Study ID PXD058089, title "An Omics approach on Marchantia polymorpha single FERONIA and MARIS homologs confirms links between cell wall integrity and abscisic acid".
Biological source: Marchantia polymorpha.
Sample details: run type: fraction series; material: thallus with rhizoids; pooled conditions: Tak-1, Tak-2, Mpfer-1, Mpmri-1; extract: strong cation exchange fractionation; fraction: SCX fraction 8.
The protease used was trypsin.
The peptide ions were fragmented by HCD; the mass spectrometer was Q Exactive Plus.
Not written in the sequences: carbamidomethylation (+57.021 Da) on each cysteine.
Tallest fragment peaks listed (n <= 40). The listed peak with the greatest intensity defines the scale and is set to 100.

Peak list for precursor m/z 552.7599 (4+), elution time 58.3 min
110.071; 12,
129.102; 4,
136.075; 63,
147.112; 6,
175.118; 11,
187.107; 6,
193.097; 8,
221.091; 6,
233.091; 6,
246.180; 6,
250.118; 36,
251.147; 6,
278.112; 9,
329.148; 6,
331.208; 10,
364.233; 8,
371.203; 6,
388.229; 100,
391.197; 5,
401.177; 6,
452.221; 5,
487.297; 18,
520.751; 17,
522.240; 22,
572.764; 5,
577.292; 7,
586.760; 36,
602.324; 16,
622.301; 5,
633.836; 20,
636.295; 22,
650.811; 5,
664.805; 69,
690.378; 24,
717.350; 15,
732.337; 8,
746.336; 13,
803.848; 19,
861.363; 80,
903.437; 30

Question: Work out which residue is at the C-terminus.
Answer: The residue is arginine (R).

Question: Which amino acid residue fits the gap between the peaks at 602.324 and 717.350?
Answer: Between the peaks lies a gap of 115.026, matching aspartate (D), for which the residue mass is 115.027.

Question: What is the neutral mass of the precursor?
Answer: 2207.010 Da, calculated as (m/z − 1.00728) × 4.

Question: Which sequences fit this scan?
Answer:
1. REDEERLDEVGYDDVGGVR	very strong, 99%

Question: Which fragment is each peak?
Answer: 136.075 [immonium Y]; 175.118 [y1]; 193.097 [internal GY-28]; 221.091 [internal GY]; 331.208 [y3]; 371.203 [y4-17]; 388.229 [y4]; 401.177 [b3]; 487.297 [y5]; 522.240 [b8(2+)]; 586.760 [b9(2+)]; 602.324 [y6]; 636.295 [b10(2+)]; 664.805 [b11(2+)]; 717.350 [y7]; 746.336 [b12(2+)]; 803.848 [b13(2+)]; 861.363 [b14(2+)]

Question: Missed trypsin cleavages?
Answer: n = 2; after R1 and R6.

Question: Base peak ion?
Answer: m/z 388.229 is y4: the last 4 residues (GGVR), charge 1+.

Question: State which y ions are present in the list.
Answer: y1, y3, y4, y5, y6 and y7.

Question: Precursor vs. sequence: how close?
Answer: +0.6 ppm, based on a calculated m/z of 552.7595.